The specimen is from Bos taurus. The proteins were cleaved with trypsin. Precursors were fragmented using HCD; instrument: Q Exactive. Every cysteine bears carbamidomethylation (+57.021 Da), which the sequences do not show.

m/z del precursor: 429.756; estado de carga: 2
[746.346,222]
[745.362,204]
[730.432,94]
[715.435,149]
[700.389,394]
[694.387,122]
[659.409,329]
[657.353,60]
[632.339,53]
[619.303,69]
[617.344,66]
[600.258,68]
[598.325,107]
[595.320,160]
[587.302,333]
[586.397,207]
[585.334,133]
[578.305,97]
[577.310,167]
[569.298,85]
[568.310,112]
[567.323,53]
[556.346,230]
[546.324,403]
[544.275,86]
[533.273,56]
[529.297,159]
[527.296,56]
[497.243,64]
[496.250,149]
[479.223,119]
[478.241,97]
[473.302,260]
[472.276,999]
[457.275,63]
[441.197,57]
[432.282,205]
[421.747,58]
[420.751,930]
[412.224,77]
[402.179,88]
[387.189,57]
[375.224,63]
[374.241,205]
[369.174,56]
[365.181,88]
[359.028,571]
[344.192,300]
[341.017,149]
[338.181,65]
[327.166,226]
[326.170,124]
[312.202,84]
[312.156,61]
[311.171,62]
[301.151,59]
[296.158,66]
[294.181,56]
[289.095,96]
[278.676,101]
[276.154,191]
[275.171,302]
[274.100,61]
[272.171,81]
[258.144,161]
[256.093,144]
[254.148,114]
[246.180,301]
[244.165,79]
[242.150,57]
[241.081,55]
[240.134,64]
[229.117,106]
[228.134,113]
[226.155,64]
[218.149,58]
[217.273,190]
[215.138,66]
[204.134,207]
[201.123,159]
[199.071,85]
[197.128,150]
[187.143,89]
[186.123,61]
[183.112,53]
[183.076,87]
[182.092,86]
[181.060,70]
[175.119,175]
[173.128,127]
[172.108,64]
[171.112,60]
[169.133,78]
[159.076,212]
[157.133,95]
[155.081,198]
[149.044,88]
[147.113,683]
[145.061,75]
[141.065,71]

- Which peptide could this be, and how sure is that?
  QALNSVVK
Certainty: very strong, 99%

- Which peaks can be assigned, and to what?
  147.113	y1
246.180	y2
432.282	y4
546.324	y5
659.409	y6
529.297	y5-NH3
182.092	b2-H2O
183.076	b2-NH3
296.158	b3-NH3
496.250	b5-H2O
497.243	b5-NH3
595.320	b6-H2O
694.387	b7-H2O
172.108	a2
420.751	p-H2O^2+
301.151	internal-NSV
Probable second peptide in the scan: GSELVVAGK [z=2] - b2 145.061, y2 204.134, y3 275.171, y4 374.241, b4 387.189, y7 715.435